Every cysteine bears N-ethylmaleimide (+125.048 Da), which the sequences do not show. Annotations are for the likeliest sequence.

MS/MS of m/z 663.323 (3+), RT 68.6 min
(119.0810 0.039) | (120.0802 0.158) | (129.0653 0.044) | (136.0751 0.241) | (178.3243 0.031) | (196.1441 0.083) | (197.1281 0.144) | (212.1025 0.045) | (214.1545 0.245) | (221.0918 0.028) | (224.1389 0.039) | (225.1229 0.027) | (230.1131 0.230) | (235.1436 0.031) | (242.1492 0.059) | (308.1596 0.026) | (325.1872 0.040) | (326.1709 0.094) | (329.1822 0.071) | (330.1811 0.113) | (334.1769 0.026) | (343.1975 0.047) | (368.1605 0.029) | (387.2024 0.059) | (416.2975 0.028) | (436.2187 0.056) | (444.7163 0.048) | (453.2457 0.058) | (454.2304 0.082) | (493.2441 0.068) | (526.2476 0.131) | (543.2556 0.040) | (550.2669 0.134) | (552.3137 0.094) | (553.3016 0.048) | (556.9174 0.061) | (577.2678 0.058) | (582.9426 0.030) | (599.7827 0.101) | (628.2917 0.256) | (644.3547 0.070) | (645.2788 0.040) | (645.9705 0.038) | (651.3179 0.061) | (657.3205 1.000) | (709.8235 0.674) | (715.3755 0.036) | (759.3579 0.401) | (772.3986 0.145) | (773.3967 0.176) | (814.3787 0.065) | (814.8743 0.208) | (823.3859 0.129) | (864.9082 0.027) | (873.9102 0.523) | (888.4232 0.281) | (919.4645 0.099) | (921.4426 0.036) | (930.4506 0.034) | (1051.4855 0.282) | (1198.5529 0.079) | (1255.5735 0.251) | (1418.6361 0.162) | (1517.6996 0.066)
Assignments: 416.2975 y3, 644.3547 y4, 773.3967 y5, 387.2024 y5^2, 888.4232 y6, 444.7163 y6^2, 1051.4855 y7, 526.2476 y7^2, 1198.5529 y8, 599.7827 y8^2, 1255.5735 y9, 628.2917 y9^2, 1418.6361 y10, 709.8235 y10^2, 1517.6996 y11, 759.3579 y11^2, 823.3859 y12^2, 873.9102 y13^2, 582.9426 y13^3, 930.4506 y14^2, 242.1492 b2, 343.1975 b3, 814.3787 y12-18^2, 814.8743 y12-17^2, 864.9082 y13-18^2, 224.1389 b2-18, 225.1229 b2-17, 325.1872 b3-18, 326.1709 b3-17, 453.2457 b4-18, 454.2304 b4-17, 552.3137 b5-18, 553.3016 b5-17, 715.3755 b6-18, 772.3986 b7-18, 919.4645 b8-18, 214.1545 a2, 657.3205 precursor-18^3, 212.1025 int. TQ-18, 221.0918 int. YG, 230.1131 int. TQ, 329.1822 int. TQV, 368.1605 int. YGF, 120.0802 imm. F, 136.0751 imm. Y
Proposed sequence: QITQVYGFYDECLRK, 0.99
Modified residues: only the fixed ones; Theoretical neutral mass: 1986.9509 Da; Matched intensity: 86%; Bond coverage: 12 of 14; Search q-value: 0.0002; Order not fixed by the main ion series: L13-K15

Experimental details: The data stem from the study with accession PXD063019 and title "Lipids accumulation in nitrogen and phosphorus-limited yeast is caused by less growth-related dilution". The study covers Yarrowia lipolytica and Rhodotorula toruloides. Conditions of this sample: strain: IFO0880; material: cells; method: label-free data-dependent acquisition, Orbitrap Fusion Lumos. Digestion of the proteins employed trypsin. Precursors were fragmented using HCD.